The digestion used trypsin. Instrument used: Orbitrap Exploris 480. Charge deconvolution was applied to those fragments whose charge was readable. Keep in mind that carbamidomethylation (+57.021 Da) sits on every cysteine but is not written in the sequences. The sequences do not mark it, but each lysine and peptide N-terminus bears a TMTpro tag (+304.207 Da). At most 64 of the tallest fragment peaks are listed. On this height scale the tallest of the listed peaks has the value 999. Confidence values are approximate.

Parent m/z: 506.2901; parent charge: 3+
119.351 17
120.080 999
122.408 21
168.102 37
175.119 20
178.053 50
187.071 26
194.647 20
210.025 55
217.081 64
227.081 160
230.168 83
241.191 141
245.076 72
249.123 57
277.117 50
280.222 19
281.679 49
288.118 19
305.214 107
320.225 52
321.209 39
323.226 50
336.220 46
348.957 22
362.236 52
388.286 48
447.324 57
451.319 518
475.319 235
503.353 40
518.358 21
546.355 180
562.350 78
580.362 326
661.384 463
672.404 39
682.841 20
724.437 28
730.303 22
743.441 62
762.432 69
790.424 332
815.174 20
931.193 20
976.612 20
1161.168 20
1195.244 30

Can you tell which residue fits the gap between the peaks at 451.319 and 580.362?
The residue matching the gap of 129.043 is glutamate (E), residue mass 129.043.

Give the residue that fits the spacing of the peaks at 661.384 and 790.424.
The two peaks differ by 129.040; this matches glutamate (E), residue mass 129.043.

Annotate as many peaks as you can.
451.319 = y1 | 580.362 = y2 | 362.236 = b1 | 475.319 = b2 | 546.355 = b3 | 661.384 = b4 | 790.424 = b5 | 562.350 = y2-H2O | 281.679 = y2-H2O^2 | 447.324 = a2 | 518.358 = a3 | 762.432 = a5 | 187.071 = internal AD | 217.081 = internal DE-CO | 245.076 = internal DE | 249.123 = internal EF-CO | 277.117 = internal EF | 120.080 = imm(F) | 305.214 = whole tag

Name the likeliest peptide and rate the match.
GLADEFEK
Assignment confidence: near certain

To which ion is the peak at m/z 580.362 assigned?
m/z 580.362 is labelled y2, which refers to the last 2 residues (EK), charge 1+.

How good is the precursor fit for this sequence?
Referenced to the computed m/z of 506.2883, the error is +3.6 ppm.